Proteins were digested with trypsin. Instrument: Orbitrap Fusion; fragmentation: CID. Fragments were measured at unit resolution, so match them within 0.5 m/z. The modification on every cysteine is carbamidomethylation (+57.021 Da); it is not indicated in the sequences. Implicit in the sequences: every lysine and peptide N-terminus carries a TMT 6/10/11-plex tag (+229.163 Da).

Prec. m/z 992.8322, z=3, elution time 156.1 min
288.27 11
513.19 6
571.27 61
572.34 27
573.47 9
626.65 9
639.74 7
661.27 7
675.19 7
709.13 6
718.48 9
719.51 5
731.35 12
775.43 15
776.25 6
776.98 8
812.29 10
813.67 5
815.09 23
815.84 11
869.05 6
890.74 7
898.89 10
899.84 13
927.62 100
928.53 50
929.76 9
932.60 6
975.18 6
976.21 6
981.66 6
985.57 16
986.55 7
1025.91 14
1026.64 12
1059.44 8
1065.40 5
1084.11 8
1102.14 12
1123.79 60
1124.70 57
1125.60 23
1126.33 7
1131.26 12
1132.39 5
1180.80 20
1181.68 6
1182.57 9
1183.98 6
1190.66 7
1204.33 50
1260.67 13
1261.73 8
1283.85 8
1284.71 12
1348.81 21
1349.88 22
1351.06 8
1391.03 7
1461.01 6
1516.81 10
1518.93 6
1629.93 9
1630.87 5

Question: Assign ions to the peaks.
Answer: 288.27 is y2, 571.27 is y5, 718.48 is y6, 775.43 is y7, 985.57 is y9, 1260.67 is y11, 815.09 is y15 2+, 898.89 is y17 2+, 1025.91 is y20 2+, 1123.79 is b8, 1180.80 is b9, 1348.81 is b11, 1516.81 is b13, 927.62 is y18 2+ or b6, 572.34 is y5 isotope, 719.51 is y6 isotope, 776.25 is y7 isotope, 986.55 is y9 isotope, 1181.68 is b9 isotope, 1261.73 is y11 isotope

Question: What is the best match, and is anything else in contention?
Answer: VPAEWDPVGPAPAAECDPLGFPADLR
Chance of being right: 99%
Other possibilities: none in contention

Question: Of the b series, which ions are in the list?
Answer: b8, b9, b11 and b13.